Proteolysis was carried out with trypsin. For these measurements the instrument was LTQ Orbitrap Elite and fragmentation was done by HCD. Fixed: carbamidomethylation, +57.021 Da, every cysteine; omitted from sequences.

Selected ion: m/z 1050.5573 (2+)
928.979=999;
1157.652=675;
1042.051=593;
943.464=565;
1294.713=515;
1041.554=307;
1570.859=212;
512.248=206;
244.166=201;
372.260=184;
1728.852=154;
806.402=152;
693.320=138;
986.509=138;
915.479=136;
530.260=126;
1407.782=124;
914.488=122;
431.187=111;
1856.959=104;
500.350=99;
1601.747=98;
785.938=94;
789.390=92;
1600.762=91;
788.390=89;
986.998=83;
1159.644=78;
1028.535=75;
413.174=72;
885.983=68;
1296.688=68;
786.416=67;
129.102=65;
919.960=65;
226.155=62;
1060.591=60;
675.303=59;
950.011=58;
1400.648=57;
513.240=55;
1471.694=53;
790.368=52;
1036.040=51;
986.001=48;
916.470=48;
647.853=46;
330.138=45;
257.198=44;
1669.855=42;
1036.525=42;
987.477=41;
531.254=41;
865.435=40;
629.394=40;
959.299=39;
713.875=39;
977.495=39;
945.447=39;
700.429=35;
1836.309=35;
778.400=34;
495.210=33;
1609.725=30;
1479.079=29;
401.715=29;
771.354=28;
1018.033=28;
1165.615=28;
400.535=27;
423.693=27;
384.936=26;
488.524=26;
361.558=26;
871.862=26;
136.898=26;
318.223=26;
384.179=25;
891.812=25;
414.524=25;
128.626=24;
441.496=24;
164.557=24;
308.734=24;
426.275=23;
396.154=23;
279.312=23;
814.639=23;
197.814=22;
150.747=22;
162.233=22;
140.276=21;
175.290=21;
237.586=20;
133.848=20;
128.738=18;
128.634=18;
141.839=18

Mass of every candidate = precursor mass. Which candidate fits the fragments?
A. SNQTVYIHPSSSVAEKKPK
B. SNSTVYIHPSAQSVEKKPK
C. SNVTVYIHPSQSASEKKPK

A. The matched b and y ions number 26 for A, 11 for B and 12 for C.

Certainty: 99%
Ions assigned: [(244.166, "y2"), (372.260, "y3"), (500.350, "y4"), (629.394, "y5"), (700.429, "y6"), (1060.591, "y10"), (1157.652, "y11"), (1294.713, "y12"), (647.853, "y12++"), (1407.782, "y13"), (1570.859, "y14"), (785.938, "y14++"), (885.983, "y16++"), (950.011, "y17++"), (330.138, "b3"), (431.187, "b4"), (530.260, "b5"), (693.320, "b6"), (806.402, "b7"), (943.464, "b8"), (1471.694, "b14"), (1600.762, "b15"), (1728.852, "b16"), (1856.959, "b17"), (928.979, "b17++"), (977.495, "b18++"), (129.102, "y1-H2O"), (226.155, "y2-H2O"), (413.174, "b4-H2O"), (512.248, "b5-H2O"), (513.240, "b5-NH3"), (675.303, "b6-H2O"), (788.390, "b7-H2O"), (789.390, "b7-NH3"), (919.960, "b17-H2O++"), (1041.554, "p-H2O++"), (1042.051, "p-NH3++"), (257.198, "internal KK")]